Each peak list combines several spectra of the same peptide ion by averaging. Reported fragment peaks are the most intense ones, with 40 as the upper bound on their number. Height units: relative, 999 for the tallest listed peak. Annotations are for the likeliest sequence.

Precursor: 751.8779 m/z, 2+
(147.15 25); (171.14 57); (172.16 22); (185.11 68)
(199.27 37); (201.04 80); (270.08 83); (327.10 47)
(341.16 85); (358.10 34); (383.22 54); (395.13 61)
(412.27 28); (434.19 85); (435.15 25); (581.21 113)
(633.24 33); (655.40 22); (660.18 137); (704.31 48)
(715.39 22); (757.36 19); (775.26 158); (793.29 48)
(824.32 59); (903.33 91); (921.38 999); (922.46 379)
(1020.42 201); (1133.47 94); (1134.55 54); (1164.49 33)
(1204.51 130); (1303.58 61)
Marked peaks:
mz,ion
147.15,y1
434.19,y4
435.15,y4 M+1
581.21,y5
824.32,y8
903.33,y9-H2O
921.38,y9
1020.42,y10
1133.47,y11
1134.55,y11 M+1
1204.51,y12
1303.58,y13
Rank 1: AQVALVPGDAFGDDK
Estimated probability: 99%
Alternative assignments: none close
Modified residues: none; Theoretical neutral mass: 1501.7413 Da; Residues whose order the peaks leave open: A1-Q2, G8-A10, G12-D14

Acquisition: The origin of the sample is Zea mays. The method of fragmentation was HCD. Low-resolution MS/MS; allow 0.5 m/z on fragment masses.